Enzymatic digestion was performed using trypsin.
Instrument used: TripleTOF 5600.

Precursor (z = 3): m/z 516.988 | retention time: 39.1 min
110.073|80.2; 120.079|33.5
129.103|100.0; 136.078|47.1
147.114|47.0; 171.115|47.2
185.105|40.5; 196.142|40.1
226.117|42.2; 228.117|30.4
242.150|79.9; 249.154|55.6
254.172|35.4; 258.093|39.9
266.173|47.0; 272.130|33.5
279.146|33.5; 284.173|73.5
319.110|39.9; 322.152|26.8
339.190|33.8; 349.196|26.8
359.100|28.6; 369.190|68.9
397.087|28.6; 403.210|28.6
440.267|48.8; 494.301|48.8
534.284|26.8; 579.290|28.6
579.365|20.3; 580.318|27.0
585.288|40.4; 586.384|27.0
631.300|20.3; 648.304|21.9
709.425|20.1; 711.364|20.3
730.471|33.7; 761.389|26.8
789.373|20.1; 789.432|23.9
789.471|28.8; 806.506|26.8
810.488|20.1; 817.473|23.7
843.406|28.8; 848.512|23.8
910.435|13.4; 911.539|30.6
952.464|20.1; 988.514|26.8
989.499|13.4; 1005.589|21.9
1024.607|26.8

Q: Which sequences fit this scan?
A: LGLIQITTSKPIHK
Est. probability: 0.99

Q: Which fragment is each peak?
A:
ion	m/z
y1	147.114
y2	284.173
y4	494.301
y6	709.425
y7	810.488
y8	911.539
y9	1024.607
b2	171.115
y1-H2O	129.103
immonium H	110.073

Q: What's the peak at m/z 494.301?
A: What appears at m/z 494.301 is y4, namely the last 4 residues (PIHK), charge 1+.

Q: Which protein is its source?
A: BBSome complex member BBS7 (Bbs7, Q8K2G4), residues 216 to 229.

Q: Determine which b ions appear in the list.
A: b2.

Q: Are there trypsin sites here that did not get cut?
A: Zero.